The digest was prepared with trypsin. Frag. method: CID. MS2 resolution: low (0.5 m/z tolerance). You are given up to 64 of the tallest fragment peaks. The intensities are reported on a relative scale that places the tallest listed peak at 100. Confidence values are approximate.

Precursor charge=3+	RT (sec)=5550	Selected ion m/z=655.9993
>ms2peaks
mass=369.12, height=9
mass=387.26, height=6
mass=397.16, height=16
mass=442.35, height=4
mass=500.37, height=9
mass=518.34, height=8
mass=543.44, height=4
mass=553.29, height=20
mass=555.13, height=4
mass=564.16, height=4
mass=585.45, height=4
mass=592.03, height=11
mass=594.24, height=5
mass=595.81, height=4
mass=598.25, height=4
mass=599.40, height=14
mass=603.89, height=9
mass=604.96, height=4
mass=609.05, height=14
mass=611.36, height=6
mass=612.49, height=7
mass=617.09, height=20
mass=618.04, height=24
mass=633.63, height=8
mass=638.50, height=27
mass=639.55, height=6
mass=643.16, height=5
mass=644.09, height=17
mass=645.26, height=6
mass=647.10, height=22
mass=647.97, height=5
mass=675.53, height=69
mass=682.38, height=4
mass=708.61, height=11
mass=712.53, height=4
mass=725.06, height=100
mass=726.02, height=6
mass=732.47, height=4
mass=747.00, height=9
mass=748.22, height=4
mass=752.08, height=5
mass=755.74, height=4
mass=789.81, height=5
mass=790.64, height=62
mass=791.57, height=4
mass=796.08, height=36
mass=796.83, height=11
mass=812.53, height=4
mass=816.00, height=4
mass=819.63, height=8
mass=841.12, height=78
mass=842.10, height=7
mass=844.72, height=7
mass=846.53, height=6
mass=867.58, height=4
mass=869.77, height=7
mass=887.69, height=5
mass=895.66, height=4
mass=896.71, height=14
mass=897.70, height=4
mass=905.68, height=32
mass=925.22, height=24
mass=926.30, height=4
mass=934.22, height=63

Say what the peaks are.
{"611.36": "y6", "553.29": "y10^2", "618.04": "y11^2 +E", "675.53": "y12^2 +D", "725.06": "y13^2 +V", "790.64": "y14^2 +M", "841.12": "y15^2 +T", "905.68": "y16^2 +E", "934.22": "y17^2 +G", "387.26": "b4", "518.34": "b5 +M", "732.47": "b7 +VD", "609.05": "y11-18^2", "599.40": "b6-18", "369.12": "y3 or b4-18"}

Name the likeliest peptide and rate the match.
VGETMVDEPLHFQGGLTK[Label:13C(6)15N(2)]
Conf.: high

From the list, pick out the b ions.
b4, b5 and b7.

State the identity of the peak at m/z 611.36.
m/z 611.36, ion y6, the last 6 residues (QGGLTK), charge 1+.

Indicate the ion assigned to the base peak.
The m/z 725.06 peak is y13^2, meaning the last 13 residues (VDEPLHFQGGLTK), charge 2+.